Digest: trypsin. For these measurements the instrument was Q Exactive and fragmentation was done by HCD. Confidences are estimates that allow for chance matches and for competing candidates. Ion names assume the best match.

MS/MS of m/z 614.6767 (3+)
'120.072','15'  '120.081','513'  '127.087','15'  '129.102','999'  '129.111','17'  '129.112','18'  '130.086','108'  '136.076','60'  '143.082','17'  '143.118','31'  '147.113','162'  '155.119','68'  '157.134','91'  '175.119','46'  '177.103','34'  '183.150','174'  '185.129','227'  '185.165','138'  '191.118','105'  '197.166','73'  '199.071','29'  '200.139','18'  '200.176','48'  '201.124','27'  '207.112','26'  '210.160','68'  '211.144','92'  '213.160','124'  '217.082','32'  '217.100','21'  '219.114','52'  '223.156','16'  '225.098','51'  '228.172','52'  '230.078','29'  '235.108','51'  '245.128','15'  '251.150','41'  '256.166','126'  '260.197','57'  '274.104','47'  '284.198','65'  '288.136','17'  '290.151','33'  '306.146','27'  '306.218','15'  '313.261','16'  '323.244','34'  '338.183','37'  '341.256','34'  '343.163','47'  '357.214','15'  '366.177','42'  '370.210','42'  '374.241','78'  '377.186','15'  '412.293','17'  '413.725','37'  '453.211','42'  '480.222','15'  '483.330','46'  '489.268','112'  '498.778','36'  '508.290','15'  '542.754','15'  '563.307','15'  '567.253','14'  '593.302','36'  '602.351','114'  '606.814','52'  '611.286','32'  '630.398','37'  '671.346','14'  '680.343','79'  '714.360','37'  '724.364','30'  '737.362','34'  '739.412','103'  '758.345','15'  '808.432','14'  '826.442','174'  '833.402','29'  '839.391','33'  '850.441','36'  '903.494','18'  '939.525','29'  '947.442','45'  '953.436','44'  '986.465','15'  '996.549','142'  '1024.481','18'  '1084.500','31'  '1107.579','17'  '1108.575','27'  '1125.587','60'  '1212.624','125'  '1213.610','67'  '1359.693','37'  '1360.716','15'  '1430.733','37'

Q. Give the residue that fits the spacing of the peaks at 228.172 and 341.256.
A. That is a gap of 113.084, so it matches leucine or isoleucine (L/I) (residue mass 113.084).

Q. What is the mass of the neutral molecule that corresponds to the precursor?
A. That works out to 1841.008 Da: (m/z − 1.00728) × 3.

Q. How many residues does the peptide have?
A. The peptide is 17 residues long.

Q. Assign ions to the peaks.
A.
m/z 147.113: y1
m/z 260.197: y2
m/z 374.241: y3
m/z 489.268: y4
m/z 602.351: y5
m/z 739.412: y6
m/z 370.210: y6++
m/z 826.442: y7
m/z 413.725: y7++
m/z 939.525: y8
m/z 996.549: y9
m/z 498.778: y9++
m/z 1125.587: y10
m/z 1212.624: y11
m/z 606.814: y11++
m/z 1359.693: y12
m/z 1430.733: y13
m/z 228.172: b2
m/z 341.256: b3
m/z 412.293: b4
m/z 483.330: b5
m/z 630.398: b6
m/z 903.494: b9
m/z 129.102: y1-H2O
m/z 130.086: y1-NH3
m/z 357.214: y3-NH3
m/z 808.432: y7-H2O
m/z 1107.579: y10-H2O
m/z 1108.575: y10-NH3
m/z 671.346: y12-H2O++
m/z 210.160: b2-H2O
m/z 211.144: b2-NH3
m/z 323.244: b3-H2O
m/z 200.176: a2
m/z 313.261: a3
m/z 143.082: internal AA
m/z 157.134: internal LA-CO
m/z 185.129: internal LA
m/z 185.165: internal VL-CO
m/z 191.118: internal AF-CO
m/z 199.071: internal SE-H2O
m/z 201.124: internal LS
m/z 207.112: internal FS-CO
m/z 213.160: internal VL
m/z 217.082: internal SE
m/z 219.114: internal AF
m/z 223.156: internal HL-CO
m/z 225.098: internal SH
m/z 230.078: internal DN
m/z 235.108: internal FS
m/z 251.150: internal HL
m/z 256.166: internal LAA
m/z 274.104: internal SEG
m/z 284.198: internal VLA
m/z 288.136: internal AFS-H2O
m/z 290.151: internal AAF
m/z 306.146: internal AFS
m/z 338.183: internal LSH
m/z 343.163: internal LDN
m/z 366.177: internal HLD
m/z 453.211: internal SHLD
m/z 480.222: internal HLDN
m/z 120.081: Imm-F

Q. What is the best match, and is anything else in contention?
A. KVLAAFSEGLSHLDNLK (high, 99%)

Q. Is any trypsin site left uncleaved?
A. The number of missed sites is 1: after K1.

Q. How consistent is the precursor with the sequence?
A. Calculated m/z 614.6755 implies an error of +1.9 ppm.

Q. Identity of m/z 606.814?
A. The m/z 606.814 peak is y11++, meaning the last 11 residues (SEGLSHLDNLK), charge 2+.